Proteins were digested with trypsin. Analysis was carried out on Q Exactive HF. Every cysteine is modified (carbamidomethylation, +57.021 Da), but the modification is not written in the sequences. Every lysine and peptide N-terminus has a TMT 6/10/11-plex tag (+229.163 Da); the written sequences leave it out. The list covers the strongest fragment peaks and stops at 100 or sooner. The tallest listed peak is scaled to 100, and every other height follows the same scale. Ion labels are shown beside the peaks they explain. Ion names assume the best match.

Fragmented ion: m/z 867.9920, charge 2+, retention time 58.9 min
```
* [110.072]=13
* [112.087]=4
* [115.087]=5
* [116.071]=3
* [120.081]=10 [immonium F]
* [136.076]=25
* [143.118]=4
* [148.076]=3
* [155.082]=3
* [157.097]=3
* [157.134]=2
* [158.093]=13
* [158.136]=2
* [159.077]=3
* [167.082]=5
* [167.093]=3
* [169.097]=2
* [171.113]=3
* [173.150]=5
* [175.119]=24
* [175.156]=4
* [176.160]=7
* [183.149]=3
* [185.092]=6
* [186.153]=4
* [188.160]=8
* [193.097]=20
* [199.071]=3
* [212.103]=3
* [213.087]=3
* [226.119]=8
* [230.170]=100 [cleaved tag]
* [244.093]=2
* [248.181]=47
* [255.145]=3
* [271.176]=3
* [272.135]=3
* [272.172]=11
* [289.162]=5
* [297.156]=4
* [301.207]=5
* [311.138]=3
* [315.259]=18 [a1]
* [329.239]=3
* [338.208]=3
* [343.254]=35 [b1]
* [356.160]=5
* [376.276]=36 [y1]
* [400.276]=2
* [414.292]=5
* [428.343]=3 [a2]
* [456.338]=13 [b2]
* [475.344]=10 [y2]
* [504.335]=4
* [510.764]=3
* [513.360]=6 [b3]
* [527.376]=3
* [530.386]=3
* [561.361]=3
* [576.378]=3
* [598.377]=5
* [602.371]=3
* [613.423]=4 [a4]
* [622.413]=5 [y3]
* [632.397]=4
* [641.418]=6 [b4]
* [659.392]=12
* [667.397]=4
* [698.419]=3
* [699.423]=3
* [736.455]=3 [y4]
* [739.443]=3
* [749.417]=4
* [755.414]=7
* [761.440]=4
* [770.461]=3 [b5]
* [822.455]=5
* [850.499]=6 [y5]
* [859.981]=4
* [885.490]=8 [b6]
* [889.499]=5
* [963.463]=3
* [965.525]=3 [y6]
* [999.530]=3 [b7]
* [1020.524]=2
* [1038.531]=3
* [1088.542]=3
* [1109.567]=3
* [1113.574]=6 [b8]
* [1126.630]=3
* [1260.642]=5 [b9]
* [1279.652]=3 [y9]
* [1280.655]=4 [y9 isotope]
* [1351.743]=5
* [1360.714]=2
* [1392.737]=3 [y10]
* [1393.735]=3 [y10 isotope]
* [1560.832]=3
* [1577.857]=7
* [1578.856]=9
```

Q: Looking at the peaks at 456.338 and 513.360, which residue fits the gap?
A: Gap 57.022: glycine (G), residue mass 57.021.

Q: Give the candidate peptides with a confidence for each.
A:
#1 LLGQEDNNFVK (0.99)

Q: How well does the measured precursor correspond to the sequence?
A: Calc. m/z 867.9932, error -1.3 ppm.

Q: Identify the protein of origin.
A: Thiazole synthase (thiG, Q31QR1), residues 112 to 122 (other genes whose proteins hold it: 1).

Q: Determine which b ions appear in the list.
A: b1, b2, b3, b4, b5, b6, b7, b8 and b9.